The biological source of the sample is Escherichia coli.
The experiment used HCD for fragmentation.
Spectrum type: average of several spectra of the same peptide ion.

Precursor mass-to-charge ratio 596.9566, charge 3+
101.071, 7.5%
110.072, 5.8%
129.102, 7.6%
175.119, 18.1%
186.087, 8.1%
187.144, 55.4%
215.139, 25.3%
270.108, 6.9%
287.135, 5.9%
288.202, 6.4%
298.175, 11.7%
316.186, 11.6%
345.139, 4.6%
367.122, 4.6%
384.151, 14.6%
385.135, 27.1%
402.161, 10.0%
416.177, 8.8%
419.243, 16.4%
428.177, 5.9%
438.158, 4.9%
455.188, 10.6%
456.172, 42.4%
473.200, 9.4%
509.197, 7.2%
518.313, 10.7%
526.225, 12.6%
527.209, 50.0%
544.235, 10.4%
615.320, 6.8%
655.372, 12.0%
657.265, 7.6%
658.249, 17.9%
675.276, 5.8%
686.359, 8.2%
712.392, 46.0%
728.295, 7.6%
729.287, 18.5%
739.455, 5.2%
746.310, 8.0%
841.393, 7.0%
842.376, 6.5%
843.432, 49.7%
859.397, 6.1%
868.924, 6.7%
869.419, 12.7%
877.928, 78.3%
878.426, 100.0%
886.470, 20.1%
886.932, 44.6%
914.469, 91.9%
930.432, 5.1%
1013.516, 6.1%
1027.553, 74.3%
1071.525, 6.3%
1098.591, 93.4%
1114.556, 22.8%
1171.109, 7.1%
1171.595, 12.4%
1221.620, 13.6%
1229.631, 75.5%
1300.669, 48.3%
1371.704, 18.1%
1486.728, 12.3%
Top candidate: QGTDAAM(ox)ALAMGHVMLR
Assignment confidence: favoured
Not ruled out: QGTDAAMALAM(ox)GHVMLR - outside chance
Peaks accounted for, taking the likeliest candidate: 1098.59 y10, 914.47 y8, 1027.55 y9, 527.21 b6-NH3, 843.43 y7, 712.39 y6, 456.17 b5-NH3, 385.14 b4-NH3, 175.12 y1, 419.24 y3, 384.15 b4-H2O, 526.23 b6-H2O, 655.37 y5, 518.31 y4, 455.19 b5-H2O, 544.24 b6, 402.16 b4, 473.20 b5, 186.09 b2, 101.07 a1, 270.11 b3-NH3, 288.20 y2, 287.14 b3, 110.07 imm. H, 345.14 int(GTDA)